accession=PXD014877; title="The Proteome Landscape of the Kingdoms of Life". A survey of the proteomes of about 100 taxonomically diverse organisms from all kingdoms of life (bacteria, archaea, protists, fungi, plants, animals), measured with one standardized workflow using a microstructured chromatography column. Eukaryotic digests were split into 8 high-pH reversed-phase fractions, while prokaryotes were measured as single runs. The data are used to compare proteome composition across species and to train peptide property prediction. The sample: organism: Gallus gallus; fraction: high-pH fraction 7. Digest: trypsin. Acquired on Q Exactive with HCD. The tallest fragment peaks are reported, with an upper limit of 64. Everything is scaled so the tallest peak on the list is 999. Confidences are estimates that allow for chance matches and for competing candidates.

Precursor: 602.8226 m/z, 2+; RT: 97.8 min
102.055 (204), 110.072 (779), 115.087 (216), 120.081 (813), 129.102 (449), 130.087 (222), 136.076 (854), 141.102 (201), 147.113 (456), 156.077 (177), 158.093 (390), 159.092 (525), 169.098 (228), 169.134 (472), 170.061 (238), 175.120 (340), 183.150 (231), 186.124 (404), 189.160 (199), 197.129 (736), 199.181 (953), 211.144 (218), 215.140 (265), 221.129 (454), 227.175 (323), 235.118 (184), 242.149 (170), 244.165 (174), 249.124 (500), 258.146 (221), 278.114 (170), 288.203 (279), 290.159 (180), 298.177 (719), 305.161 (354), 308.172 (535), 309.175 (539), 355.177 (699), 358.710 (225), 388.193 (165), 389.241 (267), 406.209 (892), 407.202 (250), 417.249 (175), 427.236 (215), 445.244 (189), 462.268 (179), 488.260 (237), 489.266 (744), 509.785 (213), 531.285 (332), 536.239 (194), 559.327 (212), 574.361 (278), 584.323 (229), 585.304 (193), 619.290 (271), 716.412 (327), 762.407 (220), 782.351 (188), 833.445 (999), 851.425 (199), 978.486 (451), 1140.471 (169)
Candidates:
* WK[Carbamidomethyl]ALIEMEK (0.90)
Molecular formula: C55H89N13O15S | Calculated monoisotopic mass: 1203.6322 Da | Precursor mass error: -1.3 ppm | Share of listed intensity explained: 19% | Neutral mass: 1203.631 Da | Residues whose order the peaks leave open: E6-E8
Peak assignments: 833.445 -> y7, 355.177 -> b2-NH3, 159.092 -> Imm-W, 147.113 -> y1, 129.102 -> y1-H2O, 130.087 -> y1-NH3, 258.146 -> y2-H2O, 762.407 -> y6, 509.785 -> y8++, 102.055 -> Imm-E, 536.239 -> y4